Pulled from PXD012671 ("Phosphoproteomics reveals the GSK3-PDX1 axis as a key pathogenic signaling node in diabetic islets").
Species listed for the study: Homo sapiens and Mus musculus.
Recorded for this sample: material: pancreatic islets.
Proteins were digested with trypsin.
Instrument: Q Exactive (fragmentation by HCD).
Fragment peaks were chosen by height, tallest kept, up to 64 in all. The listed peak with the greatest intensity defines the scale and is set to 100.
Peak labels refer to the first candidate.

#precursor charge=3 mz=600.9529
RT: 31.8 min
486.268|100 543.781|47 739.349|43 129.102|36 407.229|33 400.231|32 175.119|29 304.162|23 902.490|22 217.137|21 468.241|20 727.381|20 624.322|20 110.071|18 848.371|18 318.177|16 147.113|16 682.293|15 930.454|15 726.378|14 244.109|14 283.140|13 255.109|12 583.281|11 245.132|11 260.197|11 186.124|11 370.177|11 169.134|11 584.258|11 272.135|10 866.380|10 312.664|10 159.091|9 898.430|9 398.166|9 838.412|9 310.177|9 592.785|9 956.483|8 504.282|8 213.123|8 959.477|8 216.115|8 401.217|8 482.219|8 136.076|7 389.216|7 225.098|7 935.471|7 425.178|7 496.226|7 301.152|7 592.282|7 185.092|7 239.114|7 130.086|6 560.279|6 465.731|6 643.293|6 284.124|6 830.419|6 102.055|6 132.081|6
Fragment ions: 739.349 -> y6, 400.231 -> y3, 175.119 -> y1, 468.241 -> y8++, 624.322 -> y5, 110.071 -> imm H, 848.371 -> b8-H2O, 682.293 -> b6, 370.177 -> y6++, 866.380 -> b8, 312.664 -> y5++, 159.091 -> imm W, 838.412 -> y7, 482.219 -> b9++, 935.471 -> y8, 425.178 -> THGE internal, 496.226 -> b4, 560.279 -> y10++, 284.124 -> GEP internal, 102.055 -> imm E
Best match: WATHGEPSPVN(+0.98)SHPQR
Est. probability: 0.99
Monoisotopic mass: 1799.8339 Da
Precursor mass error: +1.6 ppm
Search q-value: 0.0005
Species: Homo sapiens